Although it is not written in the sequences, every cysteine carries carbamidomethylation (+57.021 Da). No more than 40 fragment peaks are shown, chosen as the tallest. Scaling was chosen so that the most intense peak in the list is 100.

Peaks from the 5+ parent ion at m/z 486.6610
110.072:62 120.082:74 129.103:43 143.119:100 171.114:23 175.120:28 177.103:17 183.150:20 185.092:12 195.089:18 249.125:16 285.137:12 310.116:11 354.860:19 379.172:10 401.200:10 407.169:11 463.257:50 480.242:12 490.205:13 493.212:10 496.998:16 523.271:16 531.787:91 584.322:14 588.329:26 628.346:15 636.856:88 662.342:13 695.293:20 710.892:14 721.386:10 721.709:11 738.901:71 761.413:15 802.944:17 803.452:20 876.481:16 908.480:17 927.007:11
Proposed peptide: AVPDGHTFKGFPIHFVYRNAR
Probability: 99%
Competing matches: nothing close
Chemical formula: C114H165N33O27
Error: +5.5 ppm
Bonds covered: 10 of 20
Source protein: Centrosomal protein of 76 kDa (CEP76, Q8TAP6)
Taxon: Homo sapiens
Observed mass: 2428.269 Da
Order not shown by the fragments: A1-V2, P3-H6, G10-F11, F15-A20
Ion assignments: immonium H (110.072), immonium F (120.082), a2 (143.119), b2 (171.114), y1 (175.120), internal GH (195.089), internal TF (249.125), internal HF (285.137), internal DGH (310.116), y8(3+) (354.860), internal PDGH (407.169), y7(2+) (463.257), y8-17(2+) (523.271), y8(2+) (531.787), y9(2+) (588.329), y10-17(2+) (628.346), y10(2+) (636.856), y5-17 (662.342), y12(2+) (738.901), y6-17 (761.413), y13(2+) (802.944), y13(2+) isotope (803.452), y14(2+) (876.481), y7-17 (908.480), y15(2+) (927.007)

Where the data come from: Source species: Homo sapiens. Cleaved with trypsin. Ion dissociation was performed by HCD.